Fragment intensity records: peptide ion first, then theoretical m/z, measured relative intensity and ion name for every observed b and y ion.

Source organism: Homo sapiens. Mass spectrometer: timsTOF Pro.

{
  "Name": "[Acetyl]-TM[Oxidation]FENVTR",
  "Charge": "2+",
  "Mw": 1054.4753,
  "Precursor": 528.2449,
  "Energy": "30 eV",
  "ions": [[765.3890, 1000, "y(6)"], [489.2780, 709, "y(4)"], [375.2350, 570, "y(3)"], [618.3206, 419, "y(5)"], [276.1666, 343, "y(2)"], [912.4244, 244, "y(7)"]]
}

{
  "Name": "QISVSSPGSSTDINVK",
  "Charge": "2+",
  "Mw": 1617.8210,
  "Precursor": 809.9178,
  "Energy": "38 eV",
  "ions": [[1104.5531, 1000, "y(11)"], [473.3082, 877, "y(4)"], [920.4683, 754, "y(9)"], [1377.6857, 474, "y(14)"], [776.4149, 395, "y(7)"], [1017.5211, 281, "y(10)"], [1191.5852, 193, "y(12)"], [515.2824, 184, "b(5)"]]
}

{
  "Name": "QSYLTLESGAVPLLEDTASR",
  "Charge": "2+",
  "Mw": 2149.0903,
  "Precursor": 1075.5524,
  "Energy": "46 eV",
  "ions": [[492.2453, 1000, "b(4)"], [1001.5262, 900, "y(9)"], [835.4196, 718, "b(7)"], [1557.8119, 700, "y(15)"], [1228.6532, 691, "y(12)"], [593.2930, 655, "b(5)"], [379.1612, 591, "b(3)"], [791.3893, 591, "y(7)"], [922.4517, 482, "b(8)"], [1100.5946, 391, "y(10)"], [1050.5103, 382, "b(10)"], [706.3770, 373, "b(6)"], [678.3053, 291, "y(6)"], [1149.5786, 109, "b(11)"]]
}

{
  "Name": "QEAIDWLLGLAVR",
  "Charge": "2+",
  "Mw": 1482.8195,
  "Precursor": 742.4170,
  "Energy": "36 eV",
  "ions": [[1042.6044, 1000, "y(9)"], [969.5040, 984, "b(8)"], [345.2245, 811, "y(3)"], [557.2566, 803, "b(5)"], [515.3300, 725, "y(5)"], [1155.6885, 638, "y(10)"], [628.4141, 543, "y(6)"], [741.4981, 536, "y(7)"], [258.1085, 504, "b(2)"], [927.5775, 449, "y(8)"], [743.3359, 394, "b(6)"], [1226.7256, 197, "y(11)"]]
}

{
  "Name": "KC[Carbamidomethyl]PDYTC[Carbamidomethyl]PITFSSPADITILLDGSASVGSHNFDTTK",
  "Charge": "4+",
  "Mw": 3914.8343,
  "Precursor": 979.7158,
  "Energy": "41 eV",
  "ions": [[981.9920, 1000, "y(19)++"], [618.7730, 800, "b(10)++"], [1180.0924, 709, "y(23)++"], [511.7072, 555, "b(8)++"], [1038.5341, 445, "y(20)++"], [1391.1825, 432, "y(27)++"], [1105.5272, 413, "y(10)"], [611.3035, 406, "y(5)"], [925.3542, 361, "b(7)"], [818.3841, 329, "y(16)++"], [1522.6769, 277, "y(15)"]]
}

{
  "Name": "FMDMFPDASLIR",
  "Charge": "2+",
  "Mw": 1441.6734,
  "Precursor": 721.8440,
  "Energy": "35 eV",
  "ions": [[771.4359, 1000, "y(7)"], [525.1836, 686, "b(4)"], [394.1431, 597, "b(3)"], [674.3832, 532, "y(6)"], [559.3562, 403, "y(5)"], [1164.5718, 339, "y(10)"], [918.5043, 266, "y(8)"], [1049.5448, 153, "y(9)"]]
}